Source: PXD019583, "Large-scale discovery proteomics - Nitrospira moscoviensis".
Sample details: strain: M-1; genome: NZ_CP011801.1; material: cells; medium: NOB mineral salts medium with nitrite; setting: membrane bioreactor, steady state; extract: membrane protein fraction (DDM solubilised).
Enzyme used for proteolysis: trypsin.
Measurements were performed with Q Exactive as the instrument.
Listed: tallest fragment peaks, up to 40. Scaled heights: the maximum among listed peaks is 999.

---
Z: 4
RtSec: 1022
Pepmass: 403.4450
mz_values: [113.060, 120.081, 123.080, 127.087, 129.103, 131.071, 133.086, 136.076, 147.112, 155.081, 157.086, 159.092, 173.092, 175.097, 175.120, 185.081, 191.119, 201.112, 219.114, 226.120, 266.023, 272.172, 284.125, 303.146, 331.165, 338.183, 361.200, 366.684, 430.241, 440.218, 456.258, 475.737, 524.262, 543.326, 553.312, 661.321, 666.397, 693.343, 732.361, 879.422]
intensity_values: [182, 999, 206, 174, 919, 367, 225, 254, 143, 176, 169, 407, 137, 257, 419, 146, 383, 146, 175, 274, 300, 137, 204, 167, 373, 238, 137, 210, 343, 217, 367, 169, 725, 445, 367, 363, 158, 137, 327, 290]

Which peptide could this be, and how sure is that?
1. M[Oxidation]AEANKAFAHYRW, probability 99%

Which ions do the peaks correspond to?
120.081 [imm. F], 136.076 [imm. Y], 155.081 [b2-CH4SO], 159.092 [imm. W], 284.125 [b3-CH4SO], 331.165 [y4++], 361.200 [y2], 366.684 [y5++], 440.218 [y6++], 475.737 [y7++], 524.262 [y3], 661.321 [y4], 732.361 [y5], 879.422 [y6]

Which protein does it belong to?
Small ribosomal subunit protein uS7 (rpsG, A0A0K2G9L3), residues 144 to 156.